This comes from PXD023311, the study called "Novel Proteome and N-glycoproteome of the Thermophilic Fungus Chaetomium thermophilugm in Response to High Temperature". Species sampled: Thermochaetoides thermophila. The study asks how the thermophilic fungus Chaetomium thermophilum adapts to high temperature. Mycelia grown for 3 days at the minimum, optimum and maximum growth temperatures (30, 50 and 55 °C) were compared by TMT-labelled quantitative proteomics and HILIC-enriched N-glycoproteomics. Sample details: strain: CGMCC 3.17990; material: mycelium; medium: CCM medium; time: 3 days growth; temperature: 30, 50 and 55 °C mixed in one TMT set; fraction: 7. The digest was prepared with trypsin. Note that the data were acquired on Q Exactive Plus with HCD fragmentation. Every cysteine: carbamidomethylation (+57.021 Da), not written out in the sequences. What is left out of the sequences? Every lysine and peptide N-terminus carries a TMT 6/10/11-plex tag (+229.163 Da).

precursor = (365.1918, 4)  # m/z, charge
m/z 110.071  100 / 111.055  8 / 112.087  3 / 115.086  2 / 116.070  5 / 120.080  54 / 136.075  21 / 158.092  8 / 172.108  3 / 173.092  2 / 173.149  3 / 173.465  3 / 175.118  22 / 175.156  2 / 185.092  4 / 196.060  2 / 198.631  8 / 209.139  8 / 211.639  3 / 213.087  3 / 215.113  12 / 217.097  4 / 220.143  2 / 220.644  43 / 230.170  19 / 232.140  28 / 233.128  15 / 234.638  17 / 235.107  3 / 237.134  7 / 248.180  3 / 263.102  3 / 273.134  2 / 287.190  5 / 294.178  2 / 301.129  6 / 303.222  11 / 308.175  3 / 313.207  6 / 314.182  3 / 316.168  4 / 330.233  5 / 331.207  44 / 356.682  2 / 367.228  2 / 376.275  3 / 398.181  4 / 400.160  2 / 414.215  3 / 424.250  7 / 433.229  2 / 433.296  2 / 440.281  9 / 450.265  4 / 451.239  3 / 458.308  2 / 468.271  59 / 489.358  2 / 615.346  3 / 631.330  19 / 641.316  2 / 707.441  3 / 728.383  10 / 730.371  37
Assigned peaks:
- imm(H), 110.071
- imm(R-NH3), 112.087
- imm(F), 120.080
- imm(Y), 136.075
- y(1)-NH3, 158.092
- y(1), 175.118
- internal DP-CO, 185.092
- internal HV-CO, 209.139
- internal DP, 213.087
- y(2)-NH3, 215.113
- whole tag, 230.170
- y(2), 232.140
- internal FD-CO, 235.107
- internal HV, 237.134
- internal FD, 263.102
- internal YH-CO, 273.134
- internal YH, 301.129
- a(1), 303.222
- b(3)^2, 308.175
- y(3)-NH3, 314.182
- y(5)^2, 316.168
- y(3), 331.207
- b(4)-H2O^2, 356.682
- internal PYH, 398.181
- internal HFD, 400.160
- b(5)^2, 414.215
- a(2), 440.281
- b(2)-H2O, 450.265
- y(4)-NH3, 451.239
- b(2), 468.271
- b(3), 615.346
- y(5), 631.330
- y(6), 728.383
- b(4), 730.371
Candidate: THFDPYHVGR
Certainty: 99%
Modifications: only the fixed ones | Molecular formula: C64[13C]4H97N18[15N]O17 | Monoisotopic mass: 1456.7414 Da | Share of listed intensity explained: 76% | Cleavages seen: 7 of 9 | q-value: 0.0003 | Organism: Chaetomium thermophilum | Measured neutral mass: 1456.738 Da | Residues the ladder does not order: T1-H2, Y6-H7